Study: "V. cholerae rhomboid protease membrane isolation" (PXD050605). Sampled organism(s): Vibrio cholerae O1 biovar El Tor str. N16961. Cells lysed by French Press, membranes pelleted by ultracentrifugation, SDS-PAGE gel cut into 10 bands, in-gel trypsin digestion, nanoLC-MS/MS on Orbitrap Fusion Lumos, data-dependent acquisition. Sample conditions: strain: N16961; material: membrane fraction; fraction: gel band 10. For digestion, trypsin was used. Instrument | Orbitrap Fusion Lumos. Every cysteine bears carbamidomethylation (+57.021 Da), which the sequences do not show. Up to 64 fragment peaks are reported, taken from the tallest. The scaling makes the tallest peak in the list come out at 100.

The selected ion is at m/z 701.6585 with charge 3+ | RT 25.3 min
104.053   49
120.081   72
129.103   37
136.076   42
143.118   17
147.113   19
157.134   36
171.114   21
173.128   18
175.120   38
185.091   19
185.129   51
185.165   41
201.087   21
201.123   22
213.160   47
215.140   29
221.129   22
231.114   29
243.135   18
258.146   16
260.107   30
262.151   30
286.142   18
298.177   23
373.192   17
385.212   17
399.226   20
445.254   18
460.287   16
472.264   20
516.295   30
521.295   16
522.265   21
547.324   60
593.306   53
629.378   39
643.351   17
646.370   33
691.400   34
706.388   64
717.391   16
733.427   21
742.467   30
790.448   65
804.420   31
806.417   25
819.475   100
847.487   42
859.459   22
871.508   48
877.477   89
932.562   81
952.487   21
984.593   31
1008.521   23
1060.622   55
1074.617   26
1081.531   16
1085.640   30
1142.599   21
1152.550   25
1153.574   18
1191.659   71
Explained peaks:
104.053 imm. M
157.134 a2+
175.120 y1+
185.129 b2+
258.146 int(VSA)
385.212 b4+
460.287 y4+
547.324 y5+
629.378 y6-NH3+
733.427 y7+
790.448 y8+
859.459 y9-H2O+
877.477 y9+
1008.521 y10+
Plausible peptides:
#1 IAAEMVDSMM(ox)MSGSVSAITR: tentative, 40%
#2 IAAEMVDSM(ox)MMSGSVSAITR: doubtful, 35%
#3 IAAEM(ox)VDSMMMSGSVSAITR: doubtful, 15%
Positional isomers that this scan does not fully resolve.
Source protein: Penicillin-binding protein activator LpoB (VC_1894, Q9KQV4)
Species: Vibrio cholerae
Likely also present: LVMQLLLAFAER [z=2] - b2+ 213.160, b4+ 472.264, y5+ 593.306, y7+ 819.475, y8+ 932.562, y9+ 1060.622, y10+ 1191.659